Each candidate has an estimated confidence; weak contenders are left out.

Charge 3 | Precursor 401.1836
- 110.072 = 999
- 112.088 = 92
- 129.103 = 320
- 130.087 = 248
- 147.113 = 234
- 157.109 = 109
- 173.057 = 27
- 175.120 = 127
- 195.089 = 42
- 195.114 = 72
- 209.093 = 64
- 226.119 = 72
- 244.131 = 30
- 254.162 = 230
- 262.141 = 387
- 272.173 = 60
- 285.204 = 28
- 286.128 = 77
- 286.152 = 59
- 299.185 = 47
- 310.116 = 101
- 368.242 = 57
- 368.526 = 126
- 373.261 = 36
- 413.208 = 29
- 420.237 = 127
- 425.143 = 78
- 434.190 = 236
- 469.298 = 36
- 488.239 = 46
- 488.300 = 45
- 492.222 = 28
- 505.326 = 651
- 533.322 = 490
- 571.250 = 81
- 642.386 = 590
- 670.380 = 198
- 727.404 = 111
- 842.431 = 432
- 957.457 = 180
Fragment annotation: y1 +K = 147.113, y2 +D = 262.141, y4 +GD = 434.190, y5 +H = 571.250, y5^2 = 286.128, b2 +RP = 254.162, y1-18 = 129.103, y1-17 = 130.087, y2-18 = 244.131, b4-98 = 420.237, b5-98 = 533.322, b6-98 = 670.380, b7-98 = 727.404, b8-98 = 842.431, b9-98 = 957.457, p-98^3 = 368.526, int. GD = 173.057, int. HG = 195.089, int. PP = 195.114, int. HGD = 310.116, int. HGDD = 425.143, immonium H = 110.072, immonium R-17 = 112.088
Ranked matches:
#1 RPPS[Phospho]LHGDDK (99%)
PTMs: phosphorylation on S4
Chemical formula: C47H77N16O19P
Share of listed intensity explained: 70%
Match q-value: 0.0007

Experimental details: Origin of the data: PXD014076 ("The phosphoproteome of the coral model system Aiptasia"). Taxonomy: Exaiptasia diaphana. Digested with trypsin. Fragment peaks have been charge-reduced to 1+ wherever their charge could be determined.